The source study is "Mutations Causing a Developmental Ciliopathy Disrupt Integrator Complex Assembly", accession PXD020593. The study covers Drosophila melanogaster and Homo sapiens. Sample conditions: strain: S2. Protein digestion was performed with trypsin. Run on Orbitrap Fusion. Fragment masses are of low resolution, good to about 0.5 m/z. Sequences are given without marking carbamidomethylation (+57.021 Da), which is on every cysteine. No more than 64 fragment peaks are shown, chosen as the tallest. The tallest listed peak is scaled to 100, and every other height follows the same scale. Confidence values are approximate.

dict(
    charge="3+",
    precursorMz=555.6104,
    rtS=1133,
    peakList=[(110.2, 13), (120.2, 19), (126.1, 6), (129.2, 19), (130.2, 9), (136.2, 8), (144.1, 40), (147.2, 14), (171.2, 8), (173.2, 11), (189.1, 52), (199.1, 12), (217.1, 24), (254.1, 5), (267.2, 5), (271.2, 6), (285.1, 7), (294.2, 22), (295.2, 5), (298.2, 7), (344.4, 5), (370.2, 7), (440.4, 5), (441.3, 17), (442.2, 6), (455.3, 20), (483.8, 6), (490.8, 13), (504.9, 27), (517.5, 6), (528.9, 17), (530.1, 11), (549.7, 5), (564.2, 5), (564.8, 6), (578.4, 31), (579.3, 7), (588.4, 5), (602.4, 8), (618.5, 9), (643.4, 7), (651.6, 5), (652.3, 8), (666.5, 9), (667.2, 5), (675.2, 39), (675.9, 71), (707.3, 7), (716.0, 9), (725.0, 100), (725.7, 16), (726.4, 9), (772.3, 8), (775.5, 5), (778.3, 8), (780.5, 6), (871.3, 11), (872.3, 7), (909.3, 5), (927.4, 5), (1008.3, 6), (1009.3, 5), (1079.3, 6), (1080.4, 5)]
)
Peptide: DTVNRPGFAEHFFK
Certainty: high, 99%
Modified residues: none | Error: -0.8 ppm | Bond coverage: 10 of 13
Assigned peaks: 110.2 (imm. H); 120.2 (imm. F); 129.2 (y1-H2O); 147.2 (y1); 189.1 (a2); 199.1 (b2-H2O); 217.1 (b2); 294.2 (y2); 298.2 (b3-H2O); 441.3 (y3); 442.2 (y3 isotope); 578.4 (y4); 579.3 (y4 isotope); 618.5 (y10++); 666.5 (y11-H2O++); 675.2 (y11++); 707.3 (y5); 716.0 (y12-H2O++); 725.0 (y12++); 775.5 (y13++); 778.3 (y6)